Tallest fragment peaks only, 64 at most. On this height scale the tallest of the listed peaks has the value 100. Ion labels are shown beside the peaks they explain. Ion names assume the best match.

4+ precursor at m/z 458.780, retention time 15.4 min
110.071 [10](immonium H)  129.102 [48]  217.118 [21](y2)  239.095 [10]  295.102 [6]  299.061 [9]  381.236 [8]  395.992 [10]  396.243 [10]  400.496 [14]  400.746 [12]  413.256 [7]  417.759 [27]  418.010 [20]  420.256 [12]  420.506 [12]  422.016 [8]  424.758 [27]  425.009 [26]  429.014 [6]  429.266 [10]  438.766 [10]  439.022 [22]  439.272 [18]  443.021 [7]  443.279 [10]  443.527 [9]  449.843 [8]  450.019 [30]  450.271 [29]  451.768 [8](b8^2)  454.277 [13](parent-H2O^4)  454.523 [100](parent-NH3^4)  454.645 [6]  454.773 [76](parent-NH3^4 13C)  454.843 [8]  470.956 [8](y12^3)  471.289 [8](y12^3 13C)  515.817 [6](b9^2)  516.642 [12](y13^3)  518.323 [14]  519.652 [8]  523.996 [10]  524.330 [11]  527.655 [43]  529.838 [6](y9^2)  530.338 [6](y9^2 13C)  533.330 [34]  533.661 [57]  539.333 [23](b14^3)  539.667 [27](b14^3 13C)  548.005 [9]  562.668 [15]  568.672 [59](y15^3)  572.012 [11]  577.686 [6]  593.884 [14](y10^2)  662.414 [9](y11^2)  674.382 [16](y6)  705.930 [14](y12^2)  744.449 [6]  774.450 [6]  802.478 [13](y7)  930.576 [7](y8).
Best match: KGVHSHKKKKIRTSPT 99%
Modified residues: none
Explained intensity: 41%
Cleavages seen: 10 of 15
Protein: Large ribosomal subunit protein uL23 (RPL23A, P62750)
Residues: 30-45
Taxon: Homo sapiens
Neutral mass: 1831.091 Da
Order not shown by the fragments: G2-V3, I11-S14, P15-T16

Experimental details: The material is from Homo sapiens. Conditions of this sample: material: brain tumor tissue; clinical group: medulloblastoma; extract: HLA class II immunoprecipitation (Tü39 and L243). The analysis was done without digesting the sample with a protease. The instrument in this experiment was Orbitrap Fusion Lumos; ions were fragmented by HCD.